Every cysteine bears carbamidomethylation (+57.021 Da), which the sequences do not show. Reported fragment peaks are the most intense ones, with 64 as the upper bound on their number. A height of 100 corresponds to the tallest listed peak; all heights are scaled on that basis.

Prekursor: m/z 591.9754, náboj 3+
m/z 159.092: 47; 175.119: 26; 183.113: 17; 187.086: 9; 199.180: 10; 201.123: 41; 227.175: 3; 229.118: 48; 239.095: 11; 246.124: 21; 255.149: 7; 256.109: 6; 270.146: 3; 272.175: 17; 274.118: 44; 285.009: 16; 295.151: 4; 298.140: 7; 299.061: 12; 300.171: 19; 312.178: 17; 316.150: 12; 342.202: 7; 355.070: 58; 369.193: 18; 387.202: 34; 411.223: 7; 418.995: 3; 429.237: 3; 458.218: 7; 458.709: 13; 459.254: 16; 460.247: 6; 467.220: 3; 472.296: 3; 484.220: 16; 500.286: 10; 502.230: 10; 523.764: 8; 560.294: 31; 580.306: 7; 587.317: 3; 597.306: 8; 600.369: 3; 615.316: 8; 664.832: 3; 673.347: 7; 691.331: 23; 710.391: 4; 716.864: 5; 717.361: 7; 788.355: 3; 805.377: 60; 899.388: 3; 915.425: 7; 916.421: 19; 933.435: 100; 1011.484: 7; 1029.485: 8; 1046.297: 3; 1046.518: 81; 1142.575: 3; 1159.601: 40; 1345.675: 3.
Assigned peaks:
y1 +R	175.119
y2 +H	312.178
y4 +TF	560.294
y5 +M	691.331
y6 +N	805.377
y7 +Q	933.435
y7^2	467.220
y8 +I	1046.518
y8^2	523.764
y9 +L	1159.601
y9^2	580.306
y10 +W	1345.675
y10^2	673.347
y11^2 +S	716.864
b2 +ID	229.118
b3 +L	342.202
b4 +S	429.237
b5 +W	615.316
y2-NH3	295.151
y6-NH3	788.355
y7-H2O	915.425
y7-NH3	916.421
y7-H2O^2	458.218
y7-NH3^2	458.709
y8-NH3	1029.485
y9-NH3	1142.575
y10-NH3^2	664.832
b4-H2O	411.223
b5-H2O	597.306
b6-H2O	710.391
a2	201.123
a5	587.317
internal-LI-CO	199.180
internal-LI	227.175
internal-SW-CO	246.124
internal-SW-H2O	256.109
internal-WL-CO	272.175
internal-SW	274.118
internal-DLS-H2O	298.140
internal-WL	300.171
internal-DLS	316.150
internal-LSW-H2O	369.193
internal-LSW	387.202
internal-LSWL	500.286
internal-DLSW	502.230
immonium W	159.092
y11^2 13C	717.361
Matches:
- IDLSWLIQNMTFHR, probability 99%
Modifications: none
Calculated monoisotopic mass: 1772.9032 Da
Precursor error: +0.7 ppm
Bond coverage: 11 of 13
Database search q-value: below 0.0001
Protein match: Hydrolase (B9G79_16270, A0A1Z3NC06)
Taxon: Bdellovibrio bacteriovorus
Residues whose order the peaks leave open: I1-D2, T11-F12

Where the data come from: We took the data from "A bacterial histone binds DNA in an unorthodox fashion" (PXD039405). Sample conditions: organism: Bdellovibrio bacteriovorus; material: cells; extract: whole cell extract; method: Q Exactive, HCD, 120 min gradient. Proteins were cut into peptides with trypsin. For these spectra the fragmentation method was HCD.